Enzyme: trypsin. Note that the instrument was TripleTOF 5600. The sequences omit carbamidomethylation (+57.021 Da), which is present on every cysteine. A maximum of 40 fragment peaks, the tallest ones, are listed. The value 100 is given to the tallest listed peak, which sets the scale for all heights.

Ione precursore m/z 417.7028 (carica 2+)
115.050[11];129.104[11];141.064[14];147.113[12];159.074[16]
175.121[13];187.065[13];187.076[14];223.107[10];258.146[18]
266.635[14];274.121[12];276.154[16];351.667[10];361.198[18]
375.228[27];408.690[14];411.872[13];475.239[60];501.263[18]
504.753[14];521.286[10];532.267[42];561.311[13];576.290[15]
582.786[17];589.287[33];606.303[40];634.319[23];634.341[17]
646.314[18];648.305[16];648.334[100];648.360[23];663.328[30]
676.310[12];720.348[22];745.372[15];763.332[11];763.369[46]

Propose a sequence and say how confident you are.
#1 ADSWVEK	very high

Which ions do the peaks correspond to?
147.11: y_1, 276.15: y_2, 375.23: y_3, 561.31: y_4, 648.33: y_5, 763.37: y_6, 129.10: y_1-H2O, 258.15: y_2-H2O, 159.07: a_2, 408.69: p-H2O++

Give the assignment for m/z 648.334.
You are looking at y_5 at m/z 648.334, which corresponds to the last 5 residues (SWVEK), charge 1+.

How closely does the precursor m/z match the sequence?
Expected m/z 417.7032; deviation -1.1 ppm.

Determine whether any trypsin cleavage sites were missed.
No, none.